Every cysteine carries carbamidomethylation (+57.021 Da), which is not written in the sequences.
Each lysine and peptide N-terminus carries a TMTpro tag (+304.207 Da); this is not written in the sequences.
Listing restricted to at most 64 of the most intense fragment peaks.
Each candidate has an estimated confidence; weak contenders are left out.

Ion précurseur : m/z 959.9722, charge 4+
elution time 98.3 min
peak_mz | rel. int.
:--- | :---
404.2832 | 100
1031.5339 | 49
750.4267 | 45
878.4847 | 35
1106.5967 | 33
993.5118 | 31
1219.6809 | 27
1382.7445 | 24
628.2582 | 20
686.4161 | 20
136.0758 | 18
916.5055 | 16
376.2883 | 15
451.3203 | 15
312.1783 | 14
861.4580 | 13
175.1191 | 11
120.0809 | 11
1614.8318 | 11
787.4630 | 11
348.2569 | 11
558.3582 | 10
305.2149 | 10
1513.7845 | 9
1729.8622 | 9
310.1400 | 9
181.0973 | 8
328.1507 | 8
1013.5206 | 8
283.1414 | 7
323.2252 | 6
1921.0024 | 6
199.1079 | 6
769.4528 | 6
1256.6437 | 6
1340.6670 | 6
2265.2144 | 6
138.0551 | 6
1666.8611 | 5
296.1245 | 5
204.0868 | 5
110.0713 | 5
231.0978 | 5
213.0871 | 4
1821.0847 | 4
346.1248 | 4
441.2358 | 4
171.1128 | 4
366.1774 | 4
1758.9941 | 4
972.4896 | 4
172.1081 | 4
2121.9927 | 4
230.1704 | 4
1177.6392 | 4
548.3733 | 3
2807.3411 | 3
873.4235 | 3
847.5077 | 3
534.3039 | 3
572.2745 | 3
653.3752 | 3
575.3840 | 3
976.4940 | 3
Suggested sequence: VPGQTEDPTELMLDNYDTMYLLDQPVLEHR
Estimated confidence: 99%
Not ruled out: none in contention
Mods: only the fixed ones
Elemental formula: C162[13C]7H263N39[15N]2O56S2
Monoisotopic mass: 3835.8609 Da
Precursor error: -0.3 ppm
Share of listed intensity explained: 83%
Bond coverage: 19 of 29
Order not fixed by the main ion series: P2-G3, P8-L13, D14-Y16, V26-E28
Assignments: 404.2832 [b1] | 1031.5339 [b7] | 750.4267 [y6] | 878.4847 [y7] | 1106.5967 [y9] | 993.5118 [y8] | 1219.6809 [y10] | 1382.7445 [y11] | 628.2582 [int PGQTED] | 686.4161 [b4] | 136.0758 [imm Y] | 916.5055 [b6] | 376.2883 [a1] | 312.1783 [y2] | 861.4580 [y7-17] | 175.1191 [y1] | 1614.8318 [y13] | 787.4630 [b5] | 558.3582 [b3] | 305.2149 [whole tag] | 1513.7845 [y12] | 1729.8622 [y14] | 310.1400 [int PTE-18] | 181.0973 [int PT-18] | 328.1507 [int PTE] | 1013.5206 [b7-18] | 283.1414 [int PGQ] | 199.1079 [int PT] | 769.4528 [b5-18] | 1340.6670 [b10-18] | 110.0713 [imm H] | 231.0978 [int TE] | 213.0871 [int DP] | 346.1248 [int TED] | 441.2358 [int PTEL] | 171.1128 [int PT-28] | 2121.9927 [y17] | 572.2745 [int PTELM] | 653.3752 [y5] | 976.4940 [y8-17]

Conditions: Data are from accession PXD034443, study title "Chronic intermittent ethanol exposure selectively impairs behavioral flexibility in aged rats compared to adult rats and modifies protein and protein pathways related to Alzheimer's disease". Sampled organism(s): Rattus norvegicus. Sample details: material: hippocampus; time: aged (70 weeks old at start); tmt mix: ethanol gavage and water gavage rats; fraction: 15. The protein sample was treated with trypsin for digestion. The mass spectrometer used for acquisition was Q Exactive HF.